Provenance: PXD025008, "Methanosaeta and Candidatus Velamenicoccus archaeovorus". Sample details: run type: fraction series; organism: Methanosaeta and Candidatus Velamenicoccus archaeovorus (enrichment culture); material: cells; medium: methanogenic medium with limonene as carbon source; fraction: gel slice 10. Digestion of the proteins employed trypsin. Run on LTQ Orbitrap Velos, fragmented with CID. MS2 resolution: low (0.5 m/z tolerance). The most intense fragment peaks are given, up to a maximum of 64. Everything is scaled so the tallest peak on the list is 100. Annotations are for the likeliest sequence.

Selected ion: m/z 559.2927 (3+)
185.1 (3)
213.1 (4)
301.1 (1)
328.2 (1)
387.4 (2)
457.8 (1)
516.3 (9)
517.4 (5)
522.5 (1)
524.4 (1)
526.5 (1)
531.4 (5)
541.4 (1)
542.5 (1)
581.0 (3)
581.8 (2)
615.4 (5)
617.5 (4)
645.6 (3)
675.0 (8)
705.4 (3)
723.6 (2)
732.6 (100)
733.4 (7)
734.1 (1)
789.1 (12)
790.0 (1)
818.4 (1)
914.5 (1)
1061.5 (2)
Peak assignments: a2 = 185.1; b2 = 213.1; b3 = 328.2; y3 = 387.4; y4 = 516.3; b9++ = 531.4; b10++ = 581.0; y5 = 615.4; y10++ = 617.5; b11++ = 645.6; y11++ = 675.0; y12++ = 732.6; y13++ = 789.1; b8 = 914.5; b9 = 1061.5
Putative IDs:
  VLDDADREFVEVLR (0.99)
Mods: none; Chemical formula: C73H118N20O25; Mass error: -0.9 ppm; Share of listed intensity explained: 84%; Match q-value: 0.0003; Precursor neutral mass: 1674.856 Da; Residues the ladder does not order: A5-E8, V12-R14